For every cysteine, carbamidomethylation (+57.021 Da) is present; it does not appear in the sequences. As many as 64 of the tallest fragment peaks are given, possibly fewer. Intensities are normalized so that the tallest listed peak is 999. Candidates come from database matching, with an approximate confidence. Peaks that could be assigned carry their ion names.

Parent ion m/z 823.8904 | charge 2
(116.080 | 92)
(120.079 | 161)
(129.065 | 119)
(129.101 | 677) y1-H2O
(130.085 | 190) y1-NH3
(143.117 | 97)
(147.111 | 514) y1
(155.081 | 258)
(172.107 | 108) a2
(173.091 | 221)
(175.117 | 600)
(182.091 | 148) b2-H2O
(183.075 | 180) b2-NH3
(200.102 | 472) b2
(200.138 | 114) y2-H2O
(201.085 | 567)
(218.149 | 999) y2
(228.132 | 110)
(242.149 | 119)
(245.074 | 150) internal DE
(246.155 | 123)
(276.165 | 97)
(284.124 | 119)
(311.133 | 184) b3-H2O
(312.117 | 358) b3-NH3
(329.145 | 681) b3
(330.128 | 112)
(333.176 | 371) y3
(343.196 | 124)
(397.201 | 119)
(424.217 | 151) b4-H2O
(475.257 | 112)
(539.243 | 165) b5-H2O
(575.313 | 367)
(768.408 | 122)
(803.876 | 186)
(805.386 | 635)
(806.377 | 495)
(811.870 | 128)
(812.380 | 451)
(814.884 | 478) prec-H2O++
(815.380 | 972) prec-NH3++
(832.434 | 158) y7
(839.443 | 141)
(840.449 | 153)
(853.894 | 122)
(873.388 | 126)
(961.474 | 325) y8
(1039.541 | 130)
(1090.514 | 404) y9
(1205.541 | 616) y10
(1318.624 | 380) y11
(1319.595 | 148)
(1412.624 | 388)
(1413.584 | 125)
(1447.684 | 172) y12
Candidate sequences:
1. QAELDEEEKEIDAK (near certain)
Molecular formula: C68H111N17O30; Precursor error: -1.2 ppm; Share of listed intensity explained: 57%; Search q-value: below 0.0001; Observed mass: 1645.766 Da
Probably co-isolated: AEEAGIGDTPNQEDQAAGHVTQAR (3+, m/z 822.38): y1 175.12, b2 201.09, y2 246.16, b3 330.13, y4 475.26, y7 768.41, y8 839.44

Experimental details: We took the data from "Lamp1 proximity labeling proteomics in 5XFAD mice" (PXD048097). Taxonomy: Mus musculus. The sample: treatment: proximity labeling with Lamp1 bait. Protease for the digest: trypsin. Instrument: Q Exactive (fragmentation by HCD).